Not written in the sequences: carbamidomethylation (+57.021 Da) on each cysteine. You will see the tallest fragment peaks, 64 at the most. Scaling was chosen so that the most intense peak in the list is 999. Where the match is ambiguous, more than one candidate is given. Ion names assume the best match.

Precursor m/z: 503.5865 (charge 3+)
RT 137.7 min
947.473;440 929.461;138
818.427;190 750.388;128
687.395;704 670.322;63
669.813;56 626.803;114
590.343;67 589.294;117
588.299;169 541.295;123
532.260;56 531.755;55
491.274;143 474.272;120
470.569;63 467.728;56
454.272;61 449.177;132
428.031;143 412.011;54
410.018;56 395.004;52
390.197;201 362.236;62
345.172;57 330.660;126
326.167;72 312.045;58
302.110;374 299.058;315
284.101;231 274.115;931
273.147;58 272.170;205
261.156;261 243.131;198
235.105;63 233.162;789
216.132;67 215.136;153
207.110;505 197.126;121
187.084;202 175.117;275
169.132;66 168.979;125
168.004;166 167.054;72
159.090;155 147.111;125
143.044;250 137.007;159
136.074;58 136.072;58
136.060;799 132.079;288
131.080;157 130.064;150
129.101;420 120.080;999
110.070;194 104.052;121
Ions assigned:
y1	147.111
y3	362.236
y4	491.274
y5	590.343
y6	687.395
y7	818.427
y8	947.473
b2	302.110
b3	449.177
y1-18	129.101
y8-18	929.461
b2-18	284.101
a2	274.115
int(PVE)	326.167
int(ESK)	345.172
int(FIE)	390.197
int(PVESK)	541.295
imm(M)	104.052
imm(F)	120.080
imm(W)	159.090
First choice: DWFIEMPVESKK
Certainty: 99%
Calculated monoisotopic mass: 1507.7381 Da; Matched intensity: 44%; Source protein: Microtubule-associated protein 2 (Map2, P15146); Protein's organism: Rattus norvegicus; Residues whose order the peaks leave open: D1-W2, S10-K11

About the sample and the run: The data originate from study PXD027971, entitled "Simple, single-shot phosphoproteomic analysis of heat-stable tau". The study's record names Macaca mulatta and Rattus norvegicus. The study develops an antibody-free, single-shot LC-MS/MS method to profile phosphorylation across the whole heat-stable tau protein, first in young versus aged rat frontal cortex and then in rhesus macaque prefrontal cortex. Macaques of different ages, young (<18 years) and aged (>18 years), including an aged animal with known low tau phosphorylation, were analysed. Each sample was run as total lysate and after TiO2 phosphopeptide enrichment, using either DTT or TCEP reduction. enzyme=trypsin. Mass spectrometer: Q Exactive.